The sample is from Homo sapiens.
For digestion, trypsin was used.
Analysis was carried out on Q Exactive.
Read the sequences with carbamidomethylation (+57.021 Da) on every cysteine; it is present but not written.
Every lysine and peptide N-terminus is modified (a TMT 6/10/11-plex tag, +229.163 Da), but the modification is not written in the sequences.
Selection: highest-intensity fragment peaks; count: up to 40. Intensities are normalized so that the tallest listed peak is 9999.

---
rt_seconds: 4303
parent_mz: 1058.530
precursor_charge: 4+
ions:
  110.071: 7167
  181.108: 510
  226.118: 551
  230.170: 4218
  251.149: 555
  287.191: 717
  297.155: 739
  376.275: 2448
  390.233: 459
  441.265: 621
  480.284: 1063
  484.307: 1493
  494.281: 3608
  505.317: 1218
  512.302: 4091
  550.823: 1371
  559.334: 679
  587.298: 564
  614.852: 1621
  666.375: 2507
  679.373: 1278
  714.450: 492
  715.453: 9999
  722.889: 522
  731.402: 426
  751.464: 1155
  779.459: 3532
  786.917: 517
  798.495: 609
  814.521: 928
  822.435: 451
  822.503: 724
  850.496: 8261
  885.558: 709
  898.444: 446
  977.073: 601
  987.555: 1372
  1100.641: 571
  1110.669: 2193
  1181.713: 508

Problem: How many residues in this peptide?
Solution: Number of residues: 34.

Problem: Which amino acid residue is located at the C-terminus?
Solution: It is lysine (K).

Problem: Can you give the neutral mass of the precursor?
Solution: With 1.00728 as the proton mass, (m/z − 1.00728) × 4 = 4230.091 Da.

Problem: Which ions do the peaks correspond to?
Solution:
  110.071 imm H
  226.118 int(PQ)
  230.170 tag ion
  251.149 int(HL)
  287.191 b1
  297.155 int(APQ)
  376.275 y1
  441.265 b3
  484.307 a4
  494.281 b9++
  505.317 y2
  512.302 b4
  550.823 b10++
  614.852 b11++
  666.375 b6
  679.373 b12++
  715.453 y4
  722.889 b13++
  751.464 a7
  779.459 b7
  786.917 b14++
  798.495 y11++
  814.521 y5
  822.435 b15++
  822.503 a8
  850.496 b8
  885.558 y6
  977.073 y14++
  987.555 b9
  1100.641 b10
  1110.669 y8
  1181.713 y9

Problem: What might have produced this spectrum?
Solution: GPGAPGLAHLQESQAGS[Phospho]DT[Phospho]DVEEGKAPQAVPLEK
ID confidence: 0.98

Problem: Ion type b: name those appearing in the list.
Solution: b1, b3, b4, b6, b7, b8, b9, b10, b11, b12, b13, b14 and b15.

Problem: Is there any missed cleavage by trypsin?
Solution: Cleavage was missed after K25, for a total of 1.

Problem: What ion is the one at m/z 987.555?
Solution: m/z 987.555 is identified as b9, representing the first 9 residues (GPGAPGLAH), charge 1+.